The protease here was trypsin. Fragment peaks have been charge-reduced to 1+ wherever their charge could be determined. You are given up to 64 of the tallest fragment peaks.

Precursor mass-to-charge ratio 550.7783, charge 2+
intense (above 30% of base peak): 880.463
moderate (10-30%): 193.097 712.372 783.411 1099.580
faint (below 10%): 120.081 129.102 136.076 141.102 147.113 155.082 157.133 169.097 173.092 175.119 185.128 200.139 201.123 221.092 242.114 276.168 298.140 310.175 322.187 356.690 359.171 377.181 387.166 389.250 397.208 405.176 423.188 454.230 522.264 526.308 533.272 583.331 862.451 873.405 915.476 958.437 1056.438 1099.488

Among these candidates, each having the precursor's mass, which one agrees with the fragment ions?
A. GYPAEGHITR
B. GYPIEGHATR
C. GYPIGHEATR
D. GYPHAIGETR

(A)

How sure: 99%
What each peak is: {"880.463": "y8", "783.411": "y7", "193.097": "a2", "712.372": "y6", "583.331": "y5", "136.076": "immonium Y", "175.119": "y1", "169.097": "internal PA", "141.102": "internal PA-CO", "862.451": "y8-H2O", "221.092": "b2", "298.140": "internal PAE", "526.308": "y4", "276.168": "y2", "389.250": "y3", "522.264": "y9 2+", "356.690": "y6 2+"}